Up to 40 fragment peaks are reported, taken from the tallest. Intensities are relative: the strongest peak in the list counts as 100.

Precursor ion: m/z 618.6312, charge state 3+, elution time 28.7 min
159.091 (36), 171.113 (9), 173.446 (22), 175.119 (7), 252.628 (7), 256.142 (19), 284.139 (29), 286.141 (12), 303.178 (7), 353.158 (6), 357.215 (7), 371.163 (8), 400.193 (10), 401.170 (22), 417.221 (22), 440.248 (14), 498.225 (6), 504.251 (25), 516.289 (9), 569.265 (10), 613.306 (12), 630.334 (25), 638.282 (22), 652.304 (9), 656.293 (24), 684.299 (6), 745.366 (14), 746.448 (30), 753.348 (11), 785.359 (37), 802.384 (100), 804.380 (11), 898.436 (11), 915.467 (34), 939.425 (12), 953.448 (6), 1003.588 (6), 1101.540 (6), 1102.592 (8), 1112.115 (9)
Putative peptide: [Formyl]-KEDPASPWLGDNVNAGR - fairly high / K[Formyl]EDPASPWLGDNVNAGR - very low
These differ only in where the modification sits.
Precursor mass error: +0.7 ppm
Share of listed intensity explained: 72%
Bond coverage: 14 of 16
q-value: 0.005
Protein's organism: Fusobacterium nucleatum
Neutral mass: 1852.872 Da
Order taken from the database: K1-E2, A15-G16
Annotated peaks for the first candidate: immonium W = 159.091, int. LG = 171.113, y1 = 175.119, int. PW = 284.139, b2 = 286.141, y3 = 303.178, y4-NH3 = 400.193, b3 = 401.170, y4 = 417.221, b4 = 498.225, y5 = 516.289, b5 = 569.265, y6-NH3 = 613.306, y6 = 630.334, b6-H2O = 638.282, b6 = 656.293, y7 = 745.366, b7 = 753.348, y8-NH3 = 785.359, y8 = 802.384, y9-NH3 = 898.436, y9 = 915.467, b8 = 939.425, y10 = 1101.540

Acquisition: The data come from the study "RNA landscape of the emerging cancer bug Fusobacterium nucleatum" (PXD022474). Source organism: Fusobacterium nucleatum subsp. nucleatum ATCC 23726. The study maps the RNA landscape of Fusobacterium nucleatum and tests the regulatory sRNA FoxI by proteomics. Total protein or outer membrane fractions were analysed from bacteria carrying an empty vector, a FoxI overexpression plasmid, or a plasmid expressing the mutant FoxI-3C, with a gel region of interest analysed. The sample was digested using trypsin. How were the spectra acquired? On Orbitrap Fusion, using HCD.